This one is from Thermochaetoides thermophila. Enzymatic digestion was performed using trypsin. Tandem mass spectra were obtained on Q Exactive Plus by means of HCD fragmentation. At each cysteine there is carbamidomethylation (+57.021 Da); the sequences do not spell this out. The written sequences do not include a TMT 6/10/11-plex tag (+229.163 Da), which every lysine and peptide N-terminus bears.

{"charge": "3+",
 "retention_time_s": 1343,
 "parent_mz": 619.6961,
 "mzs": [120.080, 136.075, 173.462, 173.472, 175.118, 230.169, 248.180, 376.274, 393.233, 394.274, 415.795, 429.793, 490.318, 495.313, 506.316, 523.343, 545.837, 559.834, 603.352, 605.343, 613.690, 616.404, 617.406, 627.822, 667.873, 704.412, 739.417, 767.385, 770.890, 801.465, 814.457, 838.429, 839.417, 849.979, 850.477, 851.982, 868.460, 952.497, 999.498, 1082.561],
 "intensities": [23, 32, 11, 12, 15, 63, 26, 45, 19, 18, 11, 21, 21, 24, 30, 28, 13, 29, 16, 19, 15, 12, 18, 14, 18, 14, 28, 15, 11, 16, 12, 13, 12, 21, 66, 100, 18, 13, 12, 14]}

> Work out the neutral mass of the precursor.
(m/z − 1.00728) × 3 = 1856.066 Da.

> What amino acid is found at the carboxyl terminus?
K = lysine.

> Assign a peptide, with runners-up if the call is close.
KLSAMESEFK 0.99

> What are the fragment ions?
imm. F at 120.080, intact tag at 230.169, y1 at 376.274, b3++ at 394.274, b4++ at 429.793, b5++ at 495.313, y2-NH3 at 506.316, y2 at 523.343, b6++ at 559.834, b7++ at 603.352, precursor-H2O+++ at 613.690, b8++ at 667.873, y4 at 739.417, y5 at 868.460, y6 at 999.498

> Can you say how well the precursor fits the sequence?
By calculation the m/z is 619.6968, which means an error of -1.1 ppm.